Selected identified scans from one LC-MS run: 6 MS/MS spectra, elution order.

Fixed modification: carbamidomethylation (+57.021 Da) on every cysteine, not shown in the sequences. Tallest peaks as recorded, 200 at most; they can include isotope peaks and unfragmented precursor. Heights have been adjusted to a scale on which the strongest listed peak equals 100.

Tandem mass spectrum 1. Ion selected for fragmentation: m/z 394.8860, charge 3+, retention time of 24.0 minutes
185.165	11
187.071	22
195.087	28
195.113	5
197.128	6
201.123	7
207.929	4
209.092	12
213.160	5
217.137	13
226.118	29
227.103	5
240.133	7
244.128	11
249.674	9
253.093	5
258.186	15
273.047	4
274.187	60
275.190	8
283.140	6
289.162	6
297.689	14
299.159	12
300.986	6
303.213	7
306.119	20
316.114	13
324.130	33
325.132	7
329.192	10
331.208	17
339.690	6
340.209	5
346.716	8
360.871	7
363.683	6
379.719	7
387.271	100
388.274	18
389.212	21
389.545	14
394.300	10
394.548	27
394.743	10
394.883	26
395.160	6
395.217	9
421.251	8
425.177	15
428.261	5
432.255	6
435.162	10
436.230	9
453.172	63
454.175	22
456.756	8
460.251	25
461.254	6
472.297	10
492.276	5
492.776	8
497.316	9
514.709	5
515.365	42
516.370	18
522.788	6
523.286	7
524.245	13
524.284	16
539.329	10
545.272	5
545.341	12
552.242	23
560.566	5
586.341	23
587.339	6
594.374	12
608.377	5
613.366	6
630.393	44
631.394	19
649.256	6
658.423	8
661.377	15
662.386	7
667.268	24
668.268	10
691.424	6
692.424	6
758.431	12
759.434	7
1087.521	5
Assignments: 274.19 (y2) | 387.27 (y3) | 515.37 (y4) | 258.19 (y4^2) | 630.39 (y5) | 522.79 (y9^2) | 195.09 (b2) | 324.13 (b3) | 453.17 (b4) | 552.24 (b5) | 667.27 (b6) | 249.67 (y4-17^2) | 613.37 (y5-17) | 306.12 (b3-18) | 435.16 (b4-18) | 649.26 (b6-18) | 425.18 (a4) | 524.25 (a5) | 394.55 (precursor^3) | 185.17 (int LV-28) | 187.07 (int GE) | 213.16 (int LV) | 244.13 (int DK) | 316.11 (int GEE) | 275.19 (y2+i) | 325.13 (b3+i) | 388.27 (y3+i) | 394.88 (precursor^3+i) | 395.22 (precursor^3+2i) | 454.18 (b4+i) | 516.37 (y4+i) | 523.29 (y9^2+i) | 631.39 (y5+i) | 668.27 (b6+i)
Ranked matches:
  HGEEVDKLVR via the M+1 peak (90%)
PTMs: none | Molecular formula: C50H84N16O17 | Calculated mass: 1180.6200 Da | Bond coverage: 8 of 9

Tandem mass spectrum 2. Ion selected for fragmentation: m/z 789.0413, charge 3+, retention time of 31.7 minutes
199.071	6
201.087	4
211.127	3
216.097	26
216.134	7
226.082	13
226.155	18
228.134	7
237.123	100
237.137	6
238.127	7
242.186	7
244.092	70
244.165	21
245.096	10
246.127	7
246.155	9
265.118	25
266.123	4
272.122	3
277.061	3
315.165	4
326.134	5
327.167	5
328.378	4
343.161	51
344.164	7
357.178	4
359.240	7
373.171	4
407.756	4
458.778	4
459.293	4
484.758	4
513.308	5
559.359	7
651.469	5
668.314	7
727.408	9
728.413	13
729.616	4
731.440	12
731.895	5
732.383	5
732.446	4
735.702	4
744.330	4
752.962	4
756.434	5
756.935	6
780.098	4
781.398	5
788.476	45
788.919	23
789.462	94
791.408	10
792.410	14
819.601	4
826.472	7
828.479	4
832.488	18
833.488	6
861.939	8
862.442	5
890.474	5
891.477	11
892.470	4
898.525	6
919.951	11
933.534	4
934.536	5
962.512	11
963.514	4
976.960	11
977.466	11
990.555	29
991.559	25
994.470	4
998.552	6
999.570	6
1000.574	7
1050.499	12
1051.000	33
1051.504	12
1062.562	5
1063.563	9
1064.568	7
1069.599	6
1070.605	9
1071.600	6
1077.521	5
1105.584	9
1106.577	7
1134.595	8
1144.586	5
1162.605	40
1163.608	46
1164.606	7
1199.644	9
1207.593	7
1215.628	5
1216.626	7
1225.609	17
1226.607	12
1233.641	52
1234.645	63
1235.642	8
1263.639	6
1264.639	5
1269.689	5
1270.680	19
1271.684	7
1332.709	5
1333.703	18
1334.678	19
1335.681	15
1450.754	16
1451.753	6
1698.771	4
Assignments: 244.17 (y2) | 459.29 (y4) | 1225.61 (y10) | 1450.75 (y12) | 861.94 (y15^2) | 976.96 (y17^2) | 1050.50 (y18^2) | 265.12 (b2) | 226.16 (y2-18) | 1207.59 (y10-18) | 781.40 (y13-17^2) | 237.12 (a2) | 238.13 (a2+i) | 266.12 (b2+i) | 862.44 (y15^2+i) | 977.47 (y17^2+i) | 1051.00 (y18^2+i) | 1051.50 (y18^2+2i) | 1226.61 (y10+i) | 1451.75 (y12+i)
Ranked matches:
  TYFDDGSQPKPYFTEESKPK via the M+1 peak (85%)
PTMs: none | Molecular formula: C108H154N24O36 | Calculated mass: 2363.0958 Da | Bond coverage: 7 of 19

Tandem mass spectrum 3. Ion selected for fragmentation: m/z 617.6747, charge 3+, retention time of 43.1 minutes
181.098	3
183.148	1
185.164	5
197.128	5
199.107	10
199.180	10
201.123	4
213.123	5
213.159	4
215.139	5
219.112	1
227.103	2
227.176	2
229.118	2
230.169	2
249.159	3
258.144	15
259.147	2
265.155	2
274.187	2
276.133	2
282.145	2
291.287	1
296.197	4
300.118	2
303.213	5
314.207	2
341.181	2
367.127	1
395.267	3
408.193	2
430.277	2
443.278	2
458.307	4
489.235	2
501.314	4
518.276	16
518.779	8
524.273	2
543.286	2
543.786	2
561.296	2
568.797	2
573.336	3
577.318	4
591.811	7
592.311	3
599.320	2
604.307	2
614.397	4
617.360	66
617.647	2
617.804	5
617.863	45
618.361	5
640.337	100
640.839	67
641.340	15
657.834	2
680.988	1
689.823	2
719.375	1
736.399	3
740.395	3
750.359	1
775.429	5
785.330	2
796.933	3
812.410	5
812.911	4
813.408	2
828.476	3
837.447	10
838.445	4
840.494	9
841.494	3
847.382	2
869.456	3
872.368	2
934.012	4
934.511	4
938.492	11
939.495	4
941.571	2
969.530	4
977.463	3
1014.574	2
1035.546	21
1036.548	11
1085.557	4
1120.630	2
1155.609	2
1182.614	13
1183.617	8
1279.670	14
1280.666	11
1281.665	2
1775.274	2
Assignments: 303.21 (y2) | 561.30 (y4) | 775.43 (y6) | 938.49 (y7) | 1085.56 (y8) | 543.29 (y8^2) | 1182.61 (y9) | 591.81 (y9^2) | 1279.67 (y10) | 640.34 (y10^2) | 740.40 (y12^2) | 796.93 (y13^2) | 258.14 (b3) | 185.16 (int VL-28) | 197.13 (int VP) | 201.12 (int TV) | 213.16 (int VL) | 215.14 (int LT) | 296.20 (int VLT-18) | 314.21 (int VLT) | 408.19 (int PFY) | 719.38 (int PPFYTI) | 259.15 (b3+i) | 543.79 (y8^2+i) | 592.31 (y9^2+i) | 640.84 (y10^2+i) | 641.34 (y10^2+2i) | 939.50 (y7+i) | 1183.62 (y9+i) | 1280.67 (y10+i) | 1281.67 (y10+2i)
Ranked matches:
  SAVLTVPPFYTIEEKR via the M+1 peak (99%)
PTMs: none | Molecular formula: C86H136N20O25 | Calculated mass: 1848.9985 Da | Bond coverage: 9 of 15

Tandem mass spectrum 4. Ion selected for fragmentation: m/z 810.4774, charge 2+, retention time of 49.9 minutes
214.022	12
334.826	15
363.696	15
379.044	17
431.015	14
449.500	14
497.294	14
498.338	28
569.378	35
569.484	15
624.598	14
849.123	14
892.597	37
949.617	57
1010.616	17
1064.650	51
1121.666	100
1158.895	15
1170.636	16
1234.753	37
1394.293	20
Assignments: 498.34 (y4) | 569.38 (y5) | 892.60 (y8) | 949.62 (y9) | 1064.65 (y10) | 1121.67 (y11) | 1234.75 (y12)
Ranked matches:
  GVGATLGN(+0.98)GPLLAPILR (90%)
PTMs: deamidation on N8 | Molecular formula: C73H126N20O21 | Calculated mass: 1618.9406 Da | Bond coverage: 7 of 16

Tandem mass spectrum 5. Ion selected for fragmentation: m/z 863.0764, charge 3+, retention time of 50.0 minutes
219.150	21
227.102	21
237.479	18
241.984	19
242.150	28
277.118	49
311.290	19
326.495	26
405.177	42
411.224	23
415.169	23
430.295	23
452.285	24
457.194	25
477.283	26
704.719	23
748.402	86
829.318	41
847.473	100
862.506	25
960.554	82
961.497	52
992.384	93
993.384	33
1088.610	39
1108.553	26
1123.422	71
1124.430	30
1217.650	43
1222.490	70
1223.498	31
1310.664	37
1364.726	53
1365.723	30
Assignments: 477.28 (y4) | 748.40 (y7) | 847.47 (y8) | 960.55 (y9) | 1088.61 (y10) | 1217.65 (y11) | 1364.73 (y12) | 457.19 (b4) | 829.32 (b8) | 992.38 (b9) | 1123.42 (b10) | 1222.49 (b11) | 227.10 (int PE) | 242.15 (int QL) | 277.12 (int FE) | 405.18 (int FEQ) | 993.38 (b9+i) | 1124.43 (b10+i) | 1223.50 (b11+i) | 1365.72 (y12+i)
Ranked matches:
  TPEEEGGEYMVFEQLVAEAAMKK via the M+1 peak (90%)
  PTEEEGGEYMVFEQLVAEAAMKK via the M+1 peak (5%)
PTMs: none | Molecular formula: C113H176N26O39S2 | Calculated mass: 2585.2029 Da | Bond coverage: 11 of 22

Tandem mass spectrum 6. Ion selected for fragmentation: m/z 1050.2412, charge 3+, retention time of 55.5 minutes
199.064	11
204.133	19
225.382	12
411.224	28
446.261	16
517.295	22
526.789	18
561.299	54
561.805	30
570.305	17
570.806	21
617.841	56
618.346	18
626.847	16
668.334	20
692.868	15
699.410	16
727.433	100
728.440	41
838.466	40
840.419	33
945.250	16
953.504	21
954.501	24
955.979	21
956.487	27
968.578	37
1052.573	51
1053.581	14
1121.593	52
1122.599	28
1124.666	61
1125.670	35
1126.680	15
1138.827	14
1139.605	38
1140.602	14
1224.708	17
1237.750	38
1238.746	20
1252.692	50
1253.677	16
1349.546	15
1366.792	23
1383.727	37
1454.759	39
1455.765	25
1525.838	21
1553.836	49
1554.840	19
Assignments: 204.13 (y2) | 446.26 (y4) | 517.30 (y5) | 727.43 (y7) | 968.58 (y9) | 1124.67 (y11) | 1237.75 (y12) | 1366.79 (y13) | 668.33 (b6) | 840.42 (b8) | 953.50 (b9) | 1052.57 (b10) | 526.79 (b10^2) | 1139.61 (b11) | 570.31 (b11^2) | 1252.69 (b12) | 626.85 (b12^2) | 1383.73 (b13) | 1454.76 (b14) | 1553.84 (b15) | 955.98 (b18^2) | 838.47 (y8-17) | 1121.59 (b11-18) | 561.30 (b11-18^2) | 617.84 (b12-18^2) | 1525.84 (a15) | 411.22 (int PIAE) | 561.81 (b11-18^2+i) | 570.81 (b11^2+i) | 618.35 (b12-18^2+i) | 728.44 (y7+i) | 954.50 (b9+i) | 956.49 (b18^2+i) | 1053.58 (b10+i) | 1122.60 (b11-18+i) | 1125.67 (y11+i) | 1126.68 (y11+2i) | 1140.60 (b11+i) | 1238.75 (y12+i) | 1455.77 (b14+i) | 1554.84 (b15+i)
Ranked matches:
  DAIRPDTALVSIMAVNNEIGVIQPIAEIGK via the M+1 peak (99%)
PTMs: none | Molecular formula: C138H235N37O44S | Calculated mass: 3146.7009 Da | Bond coverage: 17 of 29

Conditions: Taxon: Thermochaetoides thermophila. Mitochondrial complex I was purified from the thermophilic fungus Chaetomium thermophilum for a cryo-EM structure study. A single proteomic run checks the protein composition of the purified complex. The sample: material: purified mitochondrial complex I. Cleavage enzyme: trypsin. Measured on Orbitrap Fusion Lumos (HCD).